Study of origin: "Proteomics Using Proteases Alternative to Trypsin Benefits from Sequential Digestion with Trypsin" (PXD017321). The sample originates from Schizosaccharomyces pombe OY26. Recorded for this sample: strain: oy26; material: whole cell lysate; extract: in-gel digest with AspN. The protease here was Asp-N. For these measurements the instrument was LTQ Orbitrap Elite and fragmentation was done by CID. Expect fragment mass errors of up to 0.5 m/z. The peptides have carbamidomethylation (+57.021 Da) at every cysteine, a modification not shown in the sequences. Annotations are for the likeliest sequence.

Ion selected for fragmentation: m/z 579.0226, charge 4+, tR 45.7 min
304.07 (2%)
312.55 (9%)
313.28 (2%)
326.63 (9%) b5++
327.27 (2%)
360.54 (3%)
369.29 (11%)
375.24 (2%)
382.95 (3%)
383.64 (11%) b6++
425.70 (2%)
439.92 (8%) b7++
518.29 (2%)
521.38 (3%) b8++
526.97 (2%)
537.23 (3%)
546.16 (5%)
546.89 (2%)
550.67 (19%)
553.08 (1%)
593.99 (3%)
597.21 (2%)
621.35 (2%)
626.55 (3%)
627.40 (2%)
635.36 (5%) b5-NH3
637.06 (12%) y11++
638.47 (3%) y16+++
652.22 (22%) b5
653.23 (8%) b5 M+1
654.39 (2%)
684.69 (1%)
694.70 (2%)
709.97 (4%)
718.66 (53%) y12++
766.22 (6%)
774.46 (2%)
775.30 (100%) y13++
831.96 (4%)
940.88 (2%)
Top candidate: DERNHILYSNRSACYASEK, probability 90%
PTMs: only the fixed ones | Matched intensity: 69% | Cleavages seen: 5 of 18 | Source protein: Heat shock protein sti1 homolog (sti1, Q9USI5) | Protein's organism: Schizosaccharomyces pombe | Neutral mass: 2312.061 Da